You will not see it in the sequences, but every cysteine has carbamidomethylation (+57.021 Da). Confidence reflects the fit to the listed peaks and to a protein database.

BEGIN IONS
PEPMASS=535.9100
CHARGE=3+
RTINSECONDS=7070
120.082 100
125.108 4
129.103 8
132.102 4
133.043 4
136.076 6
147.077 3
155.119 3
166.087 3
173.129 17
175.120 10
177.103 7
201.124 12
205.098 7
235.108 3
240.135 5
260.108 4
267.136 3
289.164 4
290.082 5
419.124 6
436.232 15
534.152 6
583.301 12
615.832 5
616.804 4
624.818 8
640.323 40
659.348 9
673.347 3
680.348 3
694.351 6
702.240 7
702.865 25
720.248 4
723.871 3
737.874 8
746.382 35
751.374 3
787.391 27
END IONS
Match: VCEEDSVFGFFNR [0.99]
Mods: only the fixed ones; Precursor error: +9.5 ppm; Share of listed intensity explained: 58%; Backbone bonds with an ion: 8 of 12; Organism: Nematostella vectensis; Order not shown by the fragments: V1-C2, E3-S6
Marked peaks: 120.082: imm(F), 133.043: imm(C(cam)), 175.120: y1, 177.103: internal-FG-CO, 205.098: internal-FG, 260.108: b2, 289.164: y2, 290.082: internal-CE, 419.124: internal-CEE, 436.232: y3, 534.152: internal-CEED, 583.301: y4, 640.323: y5, 702.240: b6-H2O, 720.248: b6, 787.391: y6

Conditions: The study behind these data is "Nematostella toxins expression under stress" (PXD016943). The sample material stems from Nematostella vectensis. Three female polyps per tube frozen in liquid nitrogen, lysed in 8 M urea/400 mM ammonium bicarbonate, centrifuged, BCA assay; 10 µg protein analysed by LC-MS/MS on Q Exactive Plus, label-free quantification, technical triplicates. The sample: material: whole polyps (3 females pooled); strain: North Carolina population; treatment: control (20 °C, normal conditions). The peptides come from proteins digested with trypsin. How were the ions fragmented? By HCD.